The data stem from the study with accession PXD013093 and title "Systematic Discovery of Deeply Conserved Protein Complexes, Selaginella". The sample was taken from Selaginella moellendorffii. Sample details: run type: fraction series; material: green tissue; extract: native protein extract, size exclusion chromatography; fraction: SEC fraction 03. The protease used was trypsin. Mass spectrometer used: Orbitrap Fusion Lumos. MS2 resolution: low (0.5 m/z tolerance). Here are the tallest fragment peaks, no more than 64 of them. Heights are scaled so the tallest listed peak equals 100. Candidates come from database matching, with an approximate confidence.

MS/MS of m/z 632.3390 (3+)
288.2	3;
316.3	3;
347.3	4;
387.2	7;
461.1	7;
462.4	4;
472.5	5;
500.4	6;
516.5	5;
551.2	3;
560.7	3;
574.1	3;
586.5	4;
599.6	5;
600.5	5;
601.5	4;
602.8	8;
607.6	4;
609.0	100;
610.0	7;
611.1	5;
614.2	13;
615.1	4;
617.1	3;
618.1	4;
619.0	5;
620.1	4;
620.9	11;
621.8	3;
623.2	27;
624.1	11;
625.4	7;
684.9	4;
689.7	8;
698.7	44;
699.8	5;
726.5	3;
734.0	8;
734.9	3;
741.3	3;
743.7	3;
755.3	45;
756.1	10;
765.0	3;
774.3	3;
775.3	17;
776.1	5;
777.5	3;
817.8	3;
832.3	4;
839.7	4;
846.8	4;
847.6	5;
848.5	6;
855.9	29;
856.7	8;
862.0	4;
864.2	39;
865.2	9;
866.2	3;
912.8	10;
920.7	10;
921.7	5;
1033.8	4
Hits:
* APW(diox)LEPLRGPNGLDLSK: 90%
Explained intensity: 49%
Bond coverage: 6 of 16
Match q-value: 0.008
Protein match: Photosystem II CP43 reaction center protein (psbC, C7B2K3)
Location: 363-379
Order not shown by the fragments: E5-L13, L15-K17
Fragment ions:
288.2	3 [?];
316.3	3 [?];
347.3	4 [y3];
387.2	7 [b3];
461.1	7 [?];
462.4	4 [y4];
472.5	5 [?];
500.4	6 [?];
516.5	5 [?];
551.2	3 [?];
560.7	3 [?];
574.1	3 [?];
586.5	4 [?];
599.6	5 [?];
600.5	5 [?];
601.5	4 [?];
602.8	8 [?];
607.6	4 [?];
609.0	100 [y16+++];
610.0	7 [?];
611.1	5 [?];
614.2	13 [?];
615.1	4 [?];
617.1	3 [?];
618.1	4 [?];
619.0	5 [?];
620.1	4 [?];
620.9	11 [?];
621.8	3 [?];
623.2	27 [b11-H2O++];
624.1	11 [?];
625.4	7 [?];
684.9	4 [?];
689.7	8 [?];
698.7	44 [y13++];
699.8	5 [?];
726.5	3 [?];
734.0	8 [?];
734.9	3 [?];
741.3	3 [?];
743.7	3 [?];
755.3	45 [y14++];
756.1	10 [?];
765.0	3 [?];
774.3	3 [?];
775.3	17 [b14++];
776.1	5 [?];
777.5	3 [?];
817.8	3 [?];
832.3	4 [?];
839.7	4 [?];
846.8	4 [?];
847.6	5 [?];
848.5	6 [?];
855.9	29 [?];
856.7	8 [?];
862.0	4 [?];
864.2	39 [y15++];
865.2	9 [?];
866.2	3 [?];
912.8	10 [y16++];
920.7	10 [?];
921.7	5 [?];
1033.8	4 [?]